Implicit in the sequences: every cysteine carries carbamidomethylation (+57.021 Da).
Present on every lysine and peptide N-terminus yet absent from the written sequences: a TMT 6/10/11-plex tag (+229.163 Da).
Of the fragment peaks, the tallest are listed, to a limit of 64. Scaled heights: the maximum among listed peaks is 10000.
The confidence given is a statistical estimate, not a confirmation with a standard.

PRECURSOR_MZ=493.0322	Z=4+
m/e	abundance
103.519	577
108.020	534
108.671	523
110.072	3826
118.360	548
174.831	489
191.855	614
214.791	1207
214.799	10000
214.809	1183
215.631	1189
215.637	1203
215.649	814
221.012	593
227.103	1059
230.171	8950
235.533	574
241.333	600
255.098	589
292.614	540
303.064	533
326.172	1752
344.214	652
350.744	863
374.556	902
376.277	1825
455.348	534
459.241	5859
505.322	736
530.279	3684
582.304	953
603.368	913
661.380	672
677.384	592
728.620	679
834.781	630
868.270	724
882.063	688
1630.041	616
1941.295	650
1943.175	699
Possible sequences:
* NDAPHKNTQEK	99%
Source protein: Delta(14)-sterol reductase LBR (LBR, Q14739) | Precursor neutral mass: 1968.100 Da
Marked peaks:
110.072: H immonium
230.171: intact tag
344.214: b1
374.556: b6+++
376.277: y1
459.241: b2
505.322: y2
530.279: b3
603.368: y6++

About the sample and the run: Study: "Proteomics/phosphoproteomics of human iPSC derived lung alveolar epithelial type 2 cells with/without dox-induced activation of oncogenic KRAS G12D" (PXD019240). The specimen is from Homo sapiens. Sample conditions: strain: iPSC line with NKX2-1 GFP and SFTPC tdTomato reporters; material: iPSC-derived alveolar epithelial type 2 cells; genotype: doxycycline-inducible KRAS G12D in AAVS1; extract: whole proteome; tmt mix: doxycycline vs vehicle. Cleaved with trypsin. Acquisition instrument: Q Exactive HF-X. Where isotope peaks gave a fragment's charge, it was converted to its singly charged m/z.